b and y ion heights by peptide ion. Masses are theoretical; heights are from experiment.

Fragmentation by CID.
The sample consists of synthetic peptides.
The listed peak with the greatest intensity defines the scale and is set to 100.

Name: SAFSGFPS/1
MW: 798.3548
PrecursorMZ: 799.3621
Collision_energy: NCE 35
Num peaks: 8
350.1711 95 y_3
393.1768 2 b_4
407.1925 50 y_4
450.1983 11 b_5
494.2245 90 y_5
597.2667 4 b_6
641.2930 100 y_6
712.3301 2 y_7

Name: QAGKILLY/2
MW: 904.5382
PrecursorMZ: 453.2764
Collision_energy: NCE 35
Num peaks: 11
182.0812 100 y_1
200.1030 5 b_2
295.1652 41 y_2
353.7285 20 y_6²⁺
362.7394 17 b_7²⁺
408.2493 8 y_3
521.3334 17 y_4
611.3875 5 b_6
706.4498 17 y_6
724.4716 36 b_7
777.4869 2 y_7

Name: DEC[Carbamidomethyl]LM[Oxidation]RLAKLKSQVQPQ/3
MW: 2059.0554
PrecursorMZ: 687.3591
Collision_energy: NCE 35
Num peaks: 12
244.1292 13 y_2
245.0768 2 b_2
599.3148 1 y_5
623.8177 2 b_10²⁺
795.4105 3 b_13²⁺
814.4418 2 y_7
844.9448 9 b_14²⁺
908.5002 3 y_15²⁺
908.9741 100 b_15²⁺
957.5004 4 b_16²⁺
1005.4492 3 b_8
1246.6283 1 b_10

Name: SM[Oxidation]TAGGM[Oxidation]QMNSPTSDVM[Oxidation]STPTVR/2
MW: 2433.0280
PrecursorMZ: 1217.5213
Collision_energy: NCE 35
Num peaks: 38
407.1595 2 b_4
472.2878 65 y_4
521.2025 5 b_6
573.3355 17 y_5
605.2926 3 y_11²⁺
660.3675 22 y_6
668.2379 2 b_7
697.3350 1 y_13²⁺
754.3565 1 y_14²⁺
796.2964 5 b_8
807.4029 38 y_7
883.9060 3 y_16²⁺
906.4713 19 y_8
927.3369 13 b_9
957.4237 10 y_17²⁺
985.9344 4 y_18²⁺
1014.4452 16 y_19²⁺
1021.4983 13 y_9
1041.3798 14 b_10
1049.9637 19 y_20²⁺
1100.4875 14 y_21²⁺
1108.5303 22 y_10
1128.4119 50 b_11
1174.0052 11 y_22²⁺
1306.6307 100 y_12
1326.5123 4 b_13
1393.6627 37 y_13
1413.5443 5 b_14
1507.7057 27 y_14
1528.5713 18 b_15
1627.6396 9 b_16
1638.7462 17 y_15
1766.8048 7 y_16
1774.6750 11 b_17
1861.7072 3 b_18
1913.8402 4 y_17
1962.7548 17 b_19
1970.8616 2 y_18

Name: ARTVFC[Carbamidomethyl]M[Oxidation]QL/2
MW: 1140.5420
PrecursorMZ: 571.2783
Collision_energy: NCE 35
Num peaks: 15
228.1455 7 b_2
260.1605 6 y_2
329.1932 3 b_3
407.1959 18 y_3
428.2616 37 b_4
441.7017 12 b_7²⁺
505.7310 100 b_8²⁺
535.7597 1 y_8²⁺
575.3300 6 b_5
714.2949 23 y_5
735.3607 29 b_6
813.3633 2 y_6
882.3961 22 b_7
914.4110 10 y_7
1010.4547 4 b_8

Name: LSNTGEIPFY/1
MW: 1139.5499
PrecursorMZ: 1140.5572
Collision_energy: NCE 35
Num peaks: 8
426.2024 19 y_3
539.2864 26 y_4
602.2780 13 b_6
715.3621 100 b_7
812.4149 4 b_8
826.3981 6 y_7
940.4411 4 y_8
959.4833 38 b_9

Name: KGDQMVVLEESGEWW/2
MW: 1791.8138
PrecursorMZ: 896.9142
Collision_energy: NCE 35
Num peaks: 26
301.1506 1 b_3
391.1765 30 y_2
429.2092 2 b_4
560.2497 6 b_5
565.2816 1 b_10²⁺
577.2405 4 y_4
608.7975 2 b_11²⁺
637.3083 1 b_12²⁺
659.3181 56 b_6
664.2725 15 y_5
701.8296 15 b_13²⁺
758.3865 100 b_7
793.3151 33 y_6
794.8692 88 b_14²⁺
871.4706 66 b_8
922.3577 32 y_7
1000.5132 52 b_9
1035.4418 70 y_8
1129.5558 35 b_10
1134.5103 34 y_9
1216.5878 18 b_11
1233.5786 7 y_10
1273.6093 7 b_12
1364.6191 2 y_11
1402.6519 84 b_13
1588.7312 8 b_14

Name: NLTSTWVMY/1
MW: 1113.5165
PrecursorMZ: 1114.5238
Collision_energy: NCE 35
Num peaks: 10
329.1819 1 b_3
517.2617 3 b_5
598.2694 9 y_4
699.3171 4 y_5
703.3409 31 b_6
786.3491 7 y_6
802.4094 100 b_7
887.3968 9 y_7
933.4499 78 b_8
1000.4808 1 y_8

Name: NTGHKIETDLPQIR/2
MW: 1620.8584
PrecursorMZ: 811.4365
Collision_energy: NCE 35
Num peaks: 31
288.2030 6 y_2
390.7036 2 b_7²⁺
410.1783 13 b_4
416.2616 2 y_3
421.7402 2 y_7²⁺
441.2274 3 b_8²⁺
486.2614 3 y_8²⁺
513.3143 27 y_4
538.2732 16 b_5
542.8035 2 y_9²⁺
603.8093 3 b_11²⁺
606.8510 6 y_10²⁺
626.3984 100 y_5
651.3573 16 b_6
667.8386 6 b_12²⁺
675.3804 24 y_11²⁺
703.8912 17 y_12²⁺
724.3806 10 b_13²⁺
741.4254 11 y_6
754.4150 24 y_13²⁺
780.3999 57 b_7
842.4730 16 y_7
881.4476 5 b_8
971.5156 44 y_8
996.4745 65 b_9
1084.5997 52 y_9
1109.5586 22 b_10
1206.6113 3 b_11
1212.6947 24 y_10
1349.7535 3 y_11
1447.7540 8 b_13

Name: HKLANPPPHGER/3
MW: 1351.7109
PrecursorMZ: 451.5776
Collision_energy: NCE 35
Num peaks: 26
175.1190 2 y_1
249.6246 3 y_4²⁺
266.1612 8 b_2
282.6663 1 b_5²⁺
298.1510 2 y_5²⁺
304.1616 2 y_2
331.1927 20 b_6²⁺
346.6774 13 y_6²⁺
361.1830 6 y_3
379.2452 4 b_3
379.7190 25 b_7²⁺
395.2037 100 y_7²⁺
428.2454 6 b_8²⁺
452.2252 1 y_8²⁺
487.7438 5 y_9²⁺
496.7749 3 b_9²⁺
498.2419 7 y_4
525.2856 1 b_10²⁺
544.2858 33 y_10²⁺
564.3253 25 b_5
589.8069 7 b_11²⁺
595.2947 44 y_5
608.3333 27 y_11²⁺
661.3780 6 b_6
692.3475 24 y_6
789.4002 13 y_7

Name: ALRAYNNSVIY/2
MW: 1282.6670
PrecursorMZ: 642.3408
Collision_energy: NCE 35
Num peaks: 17
295.1652 23 y_2
341.2296 2 b_3
412.2667 1 b_4
445.7276 2 b_8²⁺
481.2657 4 y_4
495.2618 38 b_9²⁺
551.8038 100 b_10²⁺
575.3300 3 b_5
606.8222 1 y_10²⁺
689.3729 3 b_6
709.3515 1 y_6
803.4158 3 b_7
872.4149 1 y_7
890.4479 3 b_8
943.4520 1 y_8
989.5163 82 b_9
1102.6003 7 b_10

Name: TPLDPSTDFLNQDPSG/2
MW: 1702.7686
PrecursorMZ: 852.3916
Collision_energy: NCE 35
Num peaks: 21
260.1241 18 y_3
312.1918 10 b_3
375.1510 29 y_4
427.2187 29 b_4
503.2096 9 y_5
611.3035 7 b_6
617.2526 52 y_6
712.3512 16 b_7
730.3366 23 y_7
827.3781 22 b_8
877.4050 15 y_8
974.4465 28 b_9
992.4319 18 y_9
1087.5306 76 b_10
1093.4796 6 y_10
1180.5117 1 y_11
1201.5735 16 b_11
1277.5645 34 y_12
1329.6321 56 b_12
1392.5914 16 y_13
1444.6591 100 b_13

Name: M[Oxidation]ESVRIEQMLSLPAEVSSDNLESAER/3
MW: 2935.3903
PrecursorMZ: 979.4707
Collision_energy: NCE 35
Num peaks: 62
304.1616 2 y_2
366.6891 2 b_6²⁺
375.1987 6 y_3
409.7038 2 y_7²⁺
431.2104 1 b_7²⁺
462.2307 28 y_4
463.1857 7 b_4
467.2173 1 y_8²⁺
495.2397 3 b_8²⁺
510.7332 1 y_9²⁺
554.2493 2 y_10²⁺
560.7599 7 b_9²⁺
591.2733 19 y_5
603.7835 9 y_11²⁺
617.3019 10 b_10²⁺
619.2868 7 b_5
660.8179 15 b_11²⁺
668.3047 5 y_12²⁺
703.8234 2 y_13²⁺
704.3574 12 y_6
717.3600 10 b_12²⁺
732.3709 2 b_6
752.3497 100 y_14²⁺
765.8864 3 b_13²⁺
801.4049 10 b_14²⁺
808.8917 20 y_15²⁺
818.4003 17 y_7
852.4078 7 y_16²⁺
861.4135 5 b_7
865.9262 8 b_15²⁺
908.9498 6 y_17²⁺
915.4604 36 b_16²⁺
933.4272 38 y_8
958.9764 18 b_17²⁺
974.4700 1 y_18²⁺
989.4720 3 b_8
1002.4924 4 b_18²⁺
1020.4592 50 y_9
1038.4993 3 y_19²⁺
1060.0060 3 b_19²⁺
1107.4912 79 y_10
1117.0273 5 b_20²⁺
1120.5126 5 b_9
1159.5626 3 y_21²⁺
1173.5695 27 b_21²⁺
1206.5597 25 y_11
1233.5966 8 b_10
1238.0907 42 b_22²⁺
1281.6067 13 b_23²⁺
1287.1475 4 y_23²⁺
1317.1252 5 b_24²⁺
1320.6287 13 b_11
1330.6635 3 y_24²⁺
1335.6023 9 y_12
1381.6466 20 b_25²⁺
1395.1847 3 y_25²⁺
1406.6394 5 y_13
1433.7126 95 b_12
1503.6921 58 y_14
1601.8026 2 b_14
1616.7762 4 y_15
1703.8082 2 y_16

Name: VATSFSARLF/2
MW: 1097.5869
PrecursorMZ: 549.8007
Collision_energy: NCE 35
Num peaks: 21
166.0863 8 y_1
171.1128 10 b_2
272.1605 10 b_3
279.1703 21 y_2
359.1925 5 b_4
370.7081 4 y_6²⁺
410.7192 22 b_8²⁺
414.2242 2 y_7²⁺
435.2714 19 y_3
464.7480 56 y_8²⁺
467.2613 25 b_9²⁺
500.2665 11 y_9²⁺
506.2609 67 b_5
593.2930 100 b_6
664.3301 6 b_7
740.4090 58 y_6
820.4312 43 b_8
827.4410 34 y_7
928.4887 47 y_8
933.5153 46 b_9
999.5258 5 y_9